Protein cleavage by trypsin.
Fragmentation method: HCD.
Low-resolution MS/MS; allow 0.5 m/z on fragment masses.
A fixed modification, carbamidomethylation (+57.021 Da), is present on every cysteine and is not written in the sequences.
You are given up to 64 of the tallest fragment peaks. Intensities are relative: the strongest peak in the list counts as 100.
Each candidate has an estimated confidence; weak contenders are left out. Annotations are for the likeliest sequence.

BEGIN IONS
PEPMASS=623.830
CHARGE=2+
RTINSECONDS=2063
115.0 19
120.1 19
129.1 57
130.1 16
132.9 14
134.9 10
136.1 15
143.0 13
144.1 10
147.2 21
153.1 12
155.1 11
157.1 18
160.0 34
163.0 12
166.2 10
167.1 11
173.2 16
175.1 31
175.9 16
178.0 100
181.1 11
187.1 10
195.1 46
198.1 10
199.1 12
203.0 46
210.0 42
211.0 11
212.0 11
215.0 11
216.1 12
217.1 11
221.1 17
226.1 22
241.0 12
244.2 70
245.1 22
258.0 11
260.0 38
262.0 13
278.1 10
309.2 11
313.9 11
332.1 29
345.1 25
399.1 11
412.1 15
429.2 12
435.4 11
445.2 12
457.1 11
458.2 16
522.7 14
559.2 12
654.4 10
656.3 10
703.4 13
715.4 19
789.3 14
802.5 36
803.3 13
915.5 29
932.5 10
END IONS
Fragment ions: 147.2: y1 +K, 244.2: y2 +P, 345.1: y3 +T, 458.2: y4 +L, 715.4: y6 +KE, 802.5: y7 +S, 915.5: y8 +L, 203.0: b2 +SD, 332.1: b3 +E, 445.2: b4 +L, 789.3: b7 +SKE, 129.1: y1-H2O, 226.1: y2-H2O, 175.1: a2, 803.3: y7 M+1
Matches: {"SDELSKELTPK": "99%"}
PTMs: none; Molecular formula: C53H91N13O21; Bond coverage: 8 of 10; Observed mass: 1245.645 Da; Peptide ends: one end was not made by the enzyme